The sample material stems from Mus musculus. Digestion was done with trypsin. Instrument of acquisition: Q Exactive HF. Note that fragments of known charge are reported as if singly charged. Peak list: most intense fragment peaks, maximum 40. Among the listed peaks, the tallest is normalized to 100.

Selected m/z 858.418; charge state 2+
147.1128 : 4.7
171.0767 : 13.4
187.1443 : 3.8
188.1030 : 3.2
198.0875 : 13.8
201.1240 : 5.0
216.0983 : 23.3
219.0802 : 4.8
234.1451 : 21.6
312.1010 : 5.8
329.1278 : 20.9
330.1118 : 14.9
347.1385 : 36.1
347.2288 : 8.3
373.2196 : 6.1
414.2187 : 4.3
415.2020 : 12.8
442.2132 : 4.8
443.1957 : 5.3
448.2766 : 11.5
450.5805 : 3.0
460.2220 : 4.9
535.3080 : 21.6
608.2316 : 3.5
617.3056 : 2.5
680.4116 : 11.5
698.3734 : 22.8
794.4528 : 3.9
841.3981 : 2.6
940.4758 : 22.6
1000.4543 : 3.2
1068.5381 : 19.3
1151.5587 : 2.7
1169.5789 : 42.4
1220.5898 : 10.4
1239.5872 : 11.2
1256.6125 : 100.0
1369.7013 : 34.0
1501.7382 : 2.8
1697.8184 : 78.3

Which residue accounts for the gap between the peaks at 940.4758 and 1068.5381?
A difference of 128.0623 is observed; it matches glutamine (Q), residue mass 128.0586.

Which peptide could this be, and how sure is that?
QSMLSTQNQYSTLSK (confidence 99%)

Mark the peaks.
1256.6125: y11
1169.5789: y10
347.1385: b3
1369.7013: y12
216.0983: b2
698.3734: y6
940.4758: y8
535.3080: y5
234.1451: y2
329.1278: b3-H2O
1068.5381: y9
330.1118: b3-NH3
198.0875: b2-H2O
448.2766: y4
1239.5872: y11-NH3
347.2288: y3
443.1957: b4-NH3
201.1240: int. LS
460.2220: b4
219.0802: int. SM
442.2132: b4-H2O
147.1128: y1
1000.4543: b9-H2O
188.1030: a2

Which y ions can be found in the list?
y1, y2, y3, y4, y5, y6, y8, y9, y10, y11 and y12.

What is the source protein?
Serine/threonine-protein kinase N2 (Pkn2, Q8BWW9), residues 308 to 322.